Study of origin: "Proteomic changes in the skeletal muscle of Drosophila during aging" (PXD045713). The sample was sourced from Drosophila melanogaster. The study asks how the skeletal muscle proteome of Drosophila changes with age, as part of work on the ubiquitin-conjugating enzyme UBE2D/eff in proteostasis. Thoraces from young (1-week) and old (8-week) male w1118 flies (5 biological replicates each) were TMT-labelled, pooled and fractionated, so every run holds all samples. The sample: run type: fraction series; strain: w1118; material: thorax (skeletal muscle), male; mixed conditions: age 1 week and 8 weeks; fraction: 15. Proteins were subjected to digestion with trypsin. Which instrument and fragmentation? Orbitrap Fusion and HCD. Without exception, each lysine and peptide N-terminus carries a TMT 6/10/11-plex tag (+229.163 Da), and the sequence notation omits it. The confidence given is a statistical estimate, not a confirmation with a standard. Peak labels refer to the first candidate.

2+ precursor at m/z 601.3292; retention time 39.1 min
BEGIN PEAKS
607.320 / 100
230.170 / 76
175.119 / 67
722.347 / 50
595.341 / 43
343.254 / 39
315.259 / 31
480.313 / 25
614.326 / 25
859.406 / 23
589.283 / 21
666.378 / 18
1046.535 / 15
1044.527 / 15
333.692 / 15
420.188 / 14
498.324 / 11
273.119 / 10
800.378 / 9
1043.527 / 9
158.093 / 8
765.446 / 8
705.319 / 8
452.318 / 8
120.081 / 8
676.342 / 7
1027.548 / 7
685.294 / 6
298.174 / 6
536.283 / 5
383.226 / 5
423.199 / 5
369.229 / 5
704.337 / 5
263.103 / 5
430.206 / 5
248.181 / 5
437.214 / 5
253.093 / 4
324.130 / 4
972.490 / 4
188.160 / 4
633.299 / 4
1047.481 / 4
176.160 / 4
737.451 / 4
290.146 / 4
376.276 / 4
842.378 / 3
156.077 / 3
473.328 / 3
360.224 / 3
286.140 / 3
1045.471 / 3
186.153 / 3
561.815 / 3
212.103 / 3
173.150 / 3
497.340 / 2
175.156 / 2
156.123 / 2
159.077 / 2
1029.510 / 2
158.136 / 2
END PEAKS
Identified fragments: y1 +R at 175.119; y2 +D at 290.146; y3 +F at 437.214; y4 +V at 536.283; y5 +A at 607.320; y6 +D at 722.347; y7 +H at 859.406; y7^2 at 430.206; b1 +I at 343.254; b2 +H at 480.313; b3 +D at 595.341; b4 +A at 666.378; b4^2 at 333.692; b5 +V at 765.446; b5^2 at 383.226; b7 +FD at 1027.548; y1-NH3 at 158.093; y2-NH3 at 273.119; y3-NH3 at 420.188; y6-H2O at 704.337; y6-NH3 at 705.319; y7-NH3 at 842.378; a1 at 315.259; a2 at 452.318; a5 at 737.451; int(HD) at 253.093; int(FD) at 263.103; int(DAV) at 286.140; int(HDA) at 324.130; int(HDAV) at 423.199; Imm-F at 120.081; whole tag at 230.170
Likeliest peptide: IHDAVFDR (0.99)
Mods: only the fixed ones
Theoretical neutral mass: 1200.6454 Da
Mass error: -1.3 ppm
Backbone bonds with an ion: 7 of 7
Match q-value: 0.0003
Protein: Bent, isoform F (bt, D1YSG0)
Protein positions: 8300-8307
Neutral mass: 1200.644 Da
Order not fixed by the main ion series: none